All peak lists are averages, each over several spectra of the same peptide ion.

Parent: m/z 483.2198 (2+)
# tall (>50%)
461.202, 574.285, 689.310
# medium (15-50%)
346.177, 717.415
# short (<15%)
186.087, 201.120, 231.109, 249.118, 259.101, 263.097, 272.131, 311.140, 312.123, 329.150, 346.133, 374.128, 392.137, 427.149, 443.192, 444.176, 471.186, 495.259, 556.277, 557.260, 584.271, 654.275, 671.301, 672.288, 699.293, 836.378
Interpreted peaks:
- 346.18: y3+
- 461.20: y4+
- 231.11: y4++
- 574.29: y5+
- 689.31: y6+
- 836.38: y7+
- 392.14: b3+
- 272.13: y2-NH3+
- 329.15: y3-NH3+
- 443.19: y4-H2O+
- 444.18: y4-NH3+
- 556.28: y5-H2O+
- 557.26: y5-NH3+
- 671.30: y6-H2O+
- 672.29: y6-NH3+
- 259.10: b2-H2O+
- 374.13: b3-H2O+
- 249.12: a2+
- 263.10: FD internal
Proposed sequence: EFDLDGNR - very strong
Formula: C40H60N12O16
Theoretical neutral mass: 964.4250 Da
Cleavages seen: 5 of 7

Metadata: The sample under study is from Zea mays. Fragmentation was done with CID.